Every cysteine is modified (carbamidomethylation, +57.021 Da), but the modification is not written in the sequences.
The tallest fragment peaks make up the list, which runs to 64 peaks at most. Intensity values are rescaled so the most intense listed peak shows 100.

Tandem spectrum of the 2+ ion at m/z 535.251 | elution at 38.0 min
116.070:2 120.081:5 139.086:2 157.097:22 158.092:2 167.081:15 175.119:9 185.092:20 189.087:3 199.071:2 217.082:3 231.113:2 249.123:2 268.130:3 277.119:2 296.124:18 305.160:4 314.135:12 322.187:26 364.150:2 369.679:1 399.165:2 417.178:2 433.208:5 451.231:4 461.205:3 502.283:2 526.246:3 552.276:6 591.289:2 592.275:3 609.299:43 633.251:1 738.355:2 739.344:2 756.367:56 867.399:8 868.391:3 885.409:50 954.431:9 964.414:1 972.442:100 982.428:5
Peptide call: PSEFGTEFR 99%
Molecular formula: C48H68N12O16
Monoisotopic mass: 1068.4876 Da
Measured neutral mass: 1068.487 Da
Residues whose order the peaks leave open: none
Assigned peaks:
116.070 2 ?
120.081 5 F immonium
139.086 2 ?
157.097 22 a2
158.092 2 y1-NH3
167.081 15 b2-H2O
175.119 9 y1
185.092 20 b2
189.087 3 internal-SE-CO
199.071 2 internal-SE-H2O
217.082 3 internal-SE
231.113 2 ?
249.123 2 internal-EF-CO
268.130 3 y4-NH3++
277.119 2 internal-EF
296.124 18 b3-H2O
305.160 4 y2-NH3
314.135 12 b3
322.187 26 y2
364.150 2 internal-SEF
369.679 1 y6-H2O++
399.165 2 ?
417.178 2 ?
433.208 5 a4
451.231 4 y3
461.205 3 b4
502.283 2 ?
526.246 3 p-H2O++
552.276 6 y4
591.289 2 y5-H2O
592.275 3 y5-NH3
609.299 43 y5
633.251 1 ?
738.355 2 y6-H2O
739.344 2 y6-NH3
756.367 56 y6
867.399 8 y7-H2O
868.391 3 y7-NH3
885.409 50 y7
954.431 9 y8-H2O
964.414 1 ?
972.442 100 y8
982.428 5 ?

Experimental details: The sample material stems from Homo sapiens. The data were collected using HCD fragmentation.